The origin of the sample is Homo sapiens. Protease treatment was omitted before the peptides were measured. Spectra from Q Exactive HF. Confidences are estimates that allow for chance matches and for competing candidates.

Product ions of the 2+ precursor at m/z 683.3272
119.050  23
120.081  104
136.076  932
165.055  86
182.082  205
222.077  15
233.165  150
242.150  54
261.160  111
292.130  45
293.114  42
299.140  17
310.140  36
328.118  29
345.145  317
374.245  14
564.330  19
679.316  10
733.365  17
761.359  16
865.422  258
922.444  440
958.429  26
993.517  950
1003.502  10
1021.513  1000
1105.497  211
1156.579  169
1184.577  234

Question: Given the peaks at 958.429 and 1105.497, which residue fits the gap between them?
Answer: It works out to 147.068, which fits phenylalanine (F) (residue mass 147.068).

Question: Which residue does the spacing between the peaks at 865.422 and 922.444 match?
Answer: The difference is 57.022, which corresponds to glycine (G), residue mass 57.021.

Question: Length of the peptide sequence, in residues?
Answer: A total of 11 residues.

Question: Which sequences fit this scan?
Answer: FIFREGDGVYY
Probability: 0.99
Runners-up: none

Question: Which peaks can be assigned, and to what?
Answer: 182.082 = y(1)+, 345.145 = y(2)+, 958.429 = y(8)+, 1105.497 = y(9)+, 261.160 = b(2)+, 564.330 = b(4)+, 865.422 = b(7)+, 922.444 = b(8)+, 1021.513 = b(9)+, 1184.577 = b(10)+, 733.365 = b(6)-NH3+, 1003.502 = b(9)-H2O+, 233.165 = a(2)+, 993.517 = a(9)+, 1156.579 = a(10)+, 120.081 = immonium F, 136.076 = immonium Y

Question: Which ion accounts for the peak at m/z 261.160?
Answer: The annotation at m/z 261.160 is b(2)+, which stands for the first 2 residues (FI), charge 1+.

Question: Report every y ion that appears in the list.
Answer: y1, y2, y8 and y9.

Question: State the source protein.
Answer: RNA polymerase II-associated factor 1 homolog (PAF1, Q8N7H5), residues 313 to 323.